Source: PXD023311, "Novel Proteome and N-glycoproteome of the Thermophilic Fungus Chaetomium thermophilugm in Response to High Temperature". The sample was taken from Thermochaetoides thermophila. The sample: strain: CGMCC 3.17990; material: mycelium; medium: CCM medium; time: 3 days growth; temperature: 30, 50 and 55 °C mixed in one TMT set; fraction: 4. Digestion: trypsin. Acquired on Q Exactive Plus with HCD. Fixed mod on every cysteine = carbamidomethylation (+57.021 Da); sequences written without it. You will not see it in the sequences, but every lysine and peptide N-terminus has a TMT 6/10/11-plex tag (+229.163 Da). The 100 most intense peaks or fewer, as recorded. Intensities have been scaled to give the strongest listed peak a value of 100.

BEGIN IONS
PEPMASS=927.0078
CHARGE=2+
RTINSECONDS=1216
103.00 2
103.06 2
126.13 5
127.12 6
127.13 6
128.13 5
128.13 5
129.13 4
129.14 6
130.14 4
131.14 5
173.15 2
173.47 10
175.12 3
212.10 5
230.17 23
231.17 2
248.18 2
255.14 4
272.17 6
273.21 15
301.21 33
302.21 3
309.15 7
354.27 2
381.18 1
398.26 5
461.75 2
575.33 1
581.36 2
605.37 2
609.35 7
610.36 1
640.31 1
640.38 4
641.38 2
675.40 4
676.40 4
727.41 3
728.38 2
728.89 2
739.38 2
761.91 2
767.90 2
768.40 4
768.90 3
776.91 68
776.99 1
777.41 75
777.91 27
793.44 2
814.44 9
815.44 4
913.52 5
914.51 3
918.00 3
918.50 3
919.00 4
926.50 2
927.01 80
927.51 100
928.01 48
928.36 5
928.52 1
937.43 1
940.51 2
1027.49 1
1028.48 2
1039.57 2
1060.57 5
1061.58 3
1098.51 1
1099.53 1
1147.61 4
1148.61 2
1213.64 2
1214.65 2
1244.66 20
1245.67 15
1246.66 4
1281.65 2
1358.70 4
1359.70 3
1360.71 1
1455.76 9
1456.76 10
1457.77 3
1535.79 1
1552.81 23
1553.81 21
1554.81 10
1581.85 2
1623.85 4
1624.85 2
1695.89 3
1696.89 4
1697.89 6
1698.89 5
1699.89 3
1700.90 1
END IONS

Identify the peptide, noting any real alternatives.
#1 APPNPSFVSSPSAIPR 99%

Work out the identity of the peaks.
175.12: y1; 272.17: y2; 640.38: y6; 727.41: y7; 814.44: y8; 1060.57: y10; 1147.61: y11; 1244.66: y12; 1358.70: y13; 1455.76: y14; 728.38: y14^2; 1552.81: y15; 776.91: y15^2; 301.21: b1; 398.26: b2; 609.35: b4; 793.44: b6; 940.51: b7; 1039.57: b8; 1213.64: b10; 1581.85: b14; 255.14: y2-NH3; 1535.79: y15-NH3; 767.90: y15-H2O^2; 768.40: y15-NH3^2; 273.21: a1; 581.36: a4; 918.00: parent-H2O^2; 927.01: parent^2; 212.10: internal-PN; 309.15: internal-PPN; 640.31: internal-PPNPSF; 230.17: whole tag; 126.13: reporter; 127.12: reporter; 127.13: reporter; 128.13: reporter; 128.13: reporter; 129.13: reporter; 129.14: reporter; 130.14: reporter; 131.14: reporter; 231.17: whole tag 13C; 302.21: b1 13C; 610.36: b4 13C; 641.38: y6 13C; 728.89: y14^2 13C; 768.90: y15-NH3^2 13C; 777.41: y15^2 13C; 777.91: y15^2 13C2; 815.44: y8 13C; 918.50: parent-H2O^2 13C; 919.00: parent-H2O^2 13C2; 927.51: parent^2 13C; 928.01: parent^2 13C2; 928.52: parent^2 13C3; 1061.58: y10 13C; 1148.61: y11 13C; 1214.65: b10 13C; 1245.67: y12 13C; 1246.66: y12 13C2; 1359.70: y13 13C; 1360.71: y13 13C2; 1456.76: y14 13C; 1457.77: y14 13C2; 1553.81: y15 13C; 1554.81: y15 13C2

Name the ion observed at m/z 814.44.
The ion y8 gives the peak at m/z 814.44; it corresponds to the last 8 residues (SSPSAIPR), charge 1+.

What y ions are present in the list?
y1, y2, y6, y7, y8, y10, y11, y12, y13, y14 and y15.